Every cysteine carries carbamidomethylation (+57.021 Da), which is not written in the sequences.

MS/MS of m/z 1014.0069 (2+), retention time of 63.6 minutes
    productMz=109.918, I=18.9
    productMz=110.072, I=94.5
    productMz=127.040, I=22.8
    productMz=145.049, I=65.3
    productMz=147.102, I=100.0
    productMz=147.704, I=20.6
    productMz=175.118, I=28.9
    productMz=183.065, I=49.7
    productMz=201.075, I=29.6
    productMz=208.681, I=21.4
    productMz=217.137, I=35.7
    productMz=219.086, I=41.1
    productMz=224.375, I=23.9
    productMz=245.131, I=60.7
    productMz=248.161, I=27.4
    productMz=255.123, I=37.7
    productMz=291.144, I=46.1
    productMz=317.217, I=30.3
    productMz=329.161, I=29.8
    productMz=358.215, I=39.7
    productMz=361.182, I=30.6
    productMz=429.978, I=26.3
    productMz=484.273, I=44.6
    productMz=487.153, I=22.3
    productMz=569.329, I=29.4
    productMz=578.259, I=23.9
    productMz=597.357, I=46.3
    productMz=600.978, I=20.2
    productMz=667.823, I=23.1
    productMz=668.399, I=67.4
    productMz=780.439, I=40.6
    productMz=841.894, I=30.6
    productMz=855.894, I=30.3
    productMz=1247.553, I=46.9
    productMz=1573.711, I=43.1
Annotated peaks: 317.217 [y3+ +IGK] | 780.439 [y7+] | 245.131 [b2+ +ML] | 358.215 [b3+ +I] | 1247.553 [b11+] | 1573.711 [b14+ +TPQ] | 855.894 [b15++ +H] | 217.137 [a2+] | 110.072 [imm(H)]
Peptide candidates:
* MLIYGGDERPDTPQHIGK: very likely, 90%
PTMs: none
Theoretical neutral mass: 2025.9942 Da
Bonds covered: 5 of 17
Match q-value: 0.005
Protein match: Uncharacterized protein (CHLRE_08g367550v5, A0A2K3DGZ5)
Protein positions: 27-44
Species: Chlamydomonas reinhardtii
Measured neutral mass: 2025.999 Da
Stretches of unproven order: M1-L2, Y4-D11, T12-Q14, I16-K18

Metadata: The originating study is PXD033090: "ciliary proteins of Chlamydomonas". organism=Chlamydomonas reinhardtii. Sample conditions: strain: 21gr (CC-1690, mt+); genotype: wild type; material: cilia. Peptides were generated by digestion with trypsin. Instrument = Q Exactive HF; fragmentation = HCD.